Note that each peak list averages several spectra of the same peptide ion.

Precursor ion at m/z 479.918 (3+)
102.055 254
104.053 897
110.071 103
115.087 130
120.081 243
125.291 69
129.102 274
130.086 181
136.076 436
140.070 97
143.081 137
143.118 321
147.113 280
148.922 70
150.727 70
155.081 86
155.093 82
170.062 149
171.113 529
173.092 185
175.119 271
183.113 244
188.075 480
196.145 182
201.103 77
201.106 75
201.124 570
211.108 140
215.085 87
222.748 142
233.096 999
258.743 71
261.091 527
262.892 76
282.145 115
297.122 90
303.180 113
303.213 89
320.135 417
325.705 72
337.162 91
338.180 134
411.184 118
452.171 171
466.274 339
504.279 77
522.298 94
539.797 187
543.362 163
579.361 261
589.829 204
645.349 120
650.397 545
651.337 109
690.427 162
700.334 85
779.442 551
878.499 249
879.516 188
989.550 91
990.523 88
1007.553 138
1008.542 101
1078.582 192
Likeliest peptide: MEVAEVEALYRK
Estimated confidence: confident
Other possibilities: none close
Modified residues: none
Calculated monoisotopic mass: 1436.7334 Da
Cleavages seen: 10 of 11
Taxon: Escherichia coli
Stretches of unproven order: M1-E2
Assignments:
102.055 254 imm(E)
104.053 897 imm(M)
110.071 103 ?
115.087 130 ?
120.081 243 ?
125.291 69 ?
129.102 274 y_1-H2O
130.086 181 y_1-NH3
136.076 436 imm(Y)
140.070 97 ?
143.081 137 ?
143.118 321 int VA-CO
147.113 280 y_1
148.922 70 ?
150.727 70 ?
155.081 86 ?
155.093 82 ?
170.062 149 ?
171.113 529 int VA
173.092 185 ?
175.119 271 ?
183.113 244 ?
188.075 480 ?
196.145 182 ?
201.103 77 ?
201.106 75 ?
201.124 570 ?
211.108 140 ?
215.085 87 ?
222.748 142 ?
233.096 999 a_2
258.743 71 ?
261.091 527 b_2
262.892 76 ?
282.145 115 ?
297.122 90 ?
303.180 113 ?
303.213 89 y_2
320.135 417 ?
325.705 72 y_5^2+
337.162 91 ?
338.180 134 ?
411.184 118 ?
452.171 171 ?
466.274 339 y_3
504.279 77 y_8^2+
522.298 94 ?
539.797 187 y_9^2+
543.362 163 ?
579.361 261 y_4
589.829 204 ?
645.349 120 y_11-NH3^2+
650.397 545 y_5
651.337 109 ?
690.427 162 ?
700.334 85 ?
779.442 551 y_6
878.499 249 y_7
879.516 188 y_7 iso1
989.550 91 y_8-H2O
990.523 88 y_8-NH3
1007.553 138 y_8
1008.542 101 y_8 iso1
1078.582 192 y_9

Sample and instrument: organism=Escherichia coli. Spectra were acquired by HCD fragmentation.